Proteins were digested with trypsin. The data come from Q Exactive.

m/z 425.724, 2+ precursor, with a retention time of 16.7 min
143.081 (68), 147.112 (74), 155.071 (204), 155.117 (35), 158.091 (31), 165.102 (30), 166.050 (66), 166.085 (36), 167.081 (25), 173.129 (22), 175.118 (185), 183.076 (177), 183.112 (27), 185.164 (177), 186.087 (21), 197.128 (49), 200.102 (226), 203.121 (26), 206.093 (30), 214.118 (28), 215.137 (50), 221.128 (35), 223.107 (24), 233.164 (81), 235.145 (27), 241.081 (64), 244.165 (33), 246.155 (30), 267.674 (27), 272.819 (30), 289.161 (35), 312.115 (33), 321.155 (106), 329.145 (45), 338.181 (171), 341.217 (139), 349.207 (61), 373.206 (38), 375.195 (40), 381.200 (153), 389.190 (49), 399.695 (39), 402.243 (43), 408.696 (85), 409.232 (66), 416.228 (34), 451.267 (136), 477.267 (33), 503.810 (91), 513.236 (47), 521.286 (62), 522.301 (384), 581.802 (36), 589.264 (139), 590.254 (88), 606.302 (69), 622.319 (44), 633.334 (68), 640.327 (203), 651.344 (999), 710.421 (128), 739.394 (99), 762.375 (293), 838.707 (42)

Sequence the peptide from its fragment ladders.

The precursor's neutral mass is 849.433 Da, given m/z 425.724 and charge 2+.

Reading the y ions from the C-terminus, with water plus a proton (19.018) as the start:
y1 175.118: +156.100 = R
y2 338.181: +163.063 = Y
y3 451.267: +113.086 = L/I
y4 522.301: +71.034 = A
y5 651.344: +129.043 = E
Delta mass, final y ion to intact peptide (MH+): 199.10 = tentatively A + Q, order unknown

b ions in order from the N-terminus, measured from a proton (1.007):
b2 200.102: +199.095 = tentatively A + Q, order unknown
b3 329.145: +129.043 = E

Reading, N- to C-terminus: (199.095 Da)EALYR (unresolved stretches are given as masses). Any L could be I.

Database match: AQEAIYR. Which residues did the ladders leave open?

199.095: AQ, 199.096 by calculation
The whole peptide comes to 849.434 Da, against 849.433 measured.

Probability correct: 0.99
Peak identities:
* 175.12 = y1
* 338.18 = y2
* 451.27 = y3
* 522.30 = y4
* 651.34 = y5
* 200.10 = b2
* 329.15 = b3
* 158.09 = y1-NH3
* 321.16 = y2-NH3
* 633.33 = y5-H2O
* 762.38 = y6-NH3
* 381.20 = y6-H2O++
* 183.08 = b2-NH3
* 312.12 = b3-NH3